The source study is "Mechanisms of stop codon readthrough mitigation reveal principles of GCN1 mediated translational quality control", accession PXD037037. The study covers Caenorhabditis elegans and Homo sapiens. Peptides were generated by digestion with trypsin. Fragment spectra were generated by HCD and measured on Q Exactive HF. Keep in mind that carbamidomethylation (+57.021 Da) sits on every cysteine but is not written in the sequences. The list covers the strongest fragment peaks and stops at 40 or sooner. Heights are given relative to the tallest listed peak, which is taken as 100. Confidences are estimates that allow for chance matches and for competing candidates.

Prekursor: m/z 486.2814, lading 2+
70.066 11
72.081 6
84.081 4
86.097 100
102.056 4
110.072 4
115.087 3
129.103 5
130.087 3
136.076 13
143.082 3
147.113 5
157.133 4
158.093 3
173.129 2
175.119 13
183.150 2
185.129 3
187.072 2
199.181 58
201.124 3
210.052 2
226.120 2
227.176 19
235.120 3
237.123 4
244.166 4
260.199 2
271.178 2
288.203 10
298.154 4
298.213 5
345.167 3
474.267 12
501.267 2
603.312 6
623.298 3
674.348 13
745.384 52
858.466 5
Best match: IIAAEGELR (prob. 99%)
Mods: none; Taxon: Caenorhabditis elegans; Measured neutral mass: 970.548 Da; Order not fixed by the main ion series: G6-E7
Peaks accounted for:
y1	175.119
y2	288.203
y4	474.267
y5	603.312
y6	674.348
y7	745.384
y8	858.466
b2	227.176
b3	298.213
y1-NH3	158.093
y2-NH3	271.178
a2	199.181
internal-AA-CO	115.087
internal-AA	143.082
internal-IA-CO	157.133
internal-IA	185.129
internal-EG	187.072
imm(L/I)	86.097
imm(E)	102.056